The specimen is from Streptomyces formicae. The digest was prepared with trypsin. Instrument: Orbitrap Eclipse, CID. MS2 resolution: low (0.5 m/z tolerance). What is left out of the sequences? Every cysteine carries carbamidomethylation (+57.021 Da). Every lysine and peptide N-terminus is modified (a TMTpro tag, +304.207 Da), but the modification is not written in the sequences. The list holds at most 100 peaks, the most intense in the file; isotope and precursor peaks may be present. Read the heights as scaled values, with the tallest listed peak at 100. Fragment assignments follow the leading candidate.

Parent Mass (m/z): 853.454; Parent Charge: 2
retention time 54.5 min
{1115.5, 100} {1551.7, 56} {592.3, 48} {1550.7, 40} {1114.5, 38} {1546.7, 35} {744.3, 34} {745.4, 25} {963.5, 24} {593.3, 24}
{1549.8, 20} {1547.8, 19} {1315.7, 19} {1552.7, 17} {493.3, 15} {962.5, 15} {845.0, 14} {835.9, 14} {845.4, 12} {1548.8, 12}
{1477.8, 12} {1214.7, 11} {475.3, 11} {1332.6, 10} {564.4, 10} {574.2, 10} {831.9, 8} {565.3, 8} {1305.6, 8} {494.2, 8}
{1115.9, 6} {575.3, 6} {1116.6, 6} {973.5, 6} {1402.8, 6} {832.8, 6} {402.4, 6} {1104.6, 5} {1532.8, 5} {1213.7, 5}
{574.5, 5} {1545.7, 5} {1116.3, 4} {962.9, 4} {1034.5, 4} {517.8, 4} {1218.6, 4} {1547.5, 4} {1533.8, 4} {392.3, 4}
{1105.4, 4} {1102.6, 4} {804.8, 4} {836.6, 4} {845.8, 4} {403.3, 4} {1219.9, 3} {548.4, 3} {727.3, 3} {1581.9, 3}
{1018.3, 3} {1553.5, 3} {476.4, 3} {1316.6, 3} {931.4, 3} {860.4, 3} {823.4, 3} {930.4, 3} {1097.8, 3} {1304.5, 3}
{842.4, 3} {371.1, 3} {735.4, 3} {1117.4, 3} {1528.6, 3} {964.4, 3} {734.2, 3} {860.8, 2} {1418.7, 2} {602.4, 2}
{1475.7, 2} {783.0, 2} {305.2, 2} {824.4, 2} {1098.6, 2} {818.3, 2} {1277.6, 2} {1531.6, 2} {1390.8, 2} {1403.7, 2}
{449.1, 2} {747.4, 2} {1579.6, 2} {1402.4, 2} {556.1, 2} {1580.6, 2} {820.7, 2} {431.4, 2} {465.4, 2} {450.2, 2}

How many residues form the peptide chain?
Residues: 14.

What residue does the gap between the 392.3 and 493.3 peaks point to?
The spacing of 101.0 matches threonine (T), whose residue mass is 101.0.

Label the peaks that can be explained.
| m/z | ion |
|---|---|
| 602.4 | y5 |
| 744.3 | y7 |
| 930.4 | y9 |
| 1114.5 | y11 |
| 1213.7 | y12 |
| 392.3 | b1 |
| 493.3 | b2 |
| 592.3 | b3 |
| 962.5 | b7 |
| 1104.6 | b9 |
| 727.3 | y7-NH3 |
| 842.4 | y8-NH3 |
| 475.3 | b2-H2O |
| 574.2 | b3-H2O |
| 465.4 | a2 |
| 564.4 | a3 |
| 845.4 | prec-NH3 2+ |
| 476.4 | b2-H2O isotope |
| 593.3 | b3 isotope |
| 1105.4 | b9 isotope |

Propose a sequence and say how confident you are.
STVPSADAAAELNR (99%)

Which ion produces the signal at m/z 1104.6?
That's b9 at m/z 1104.6, in other words the first 9 residues (STVPSADAA), charge 1+.

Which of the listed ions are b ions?
b1, b2, b3, b7 and b9.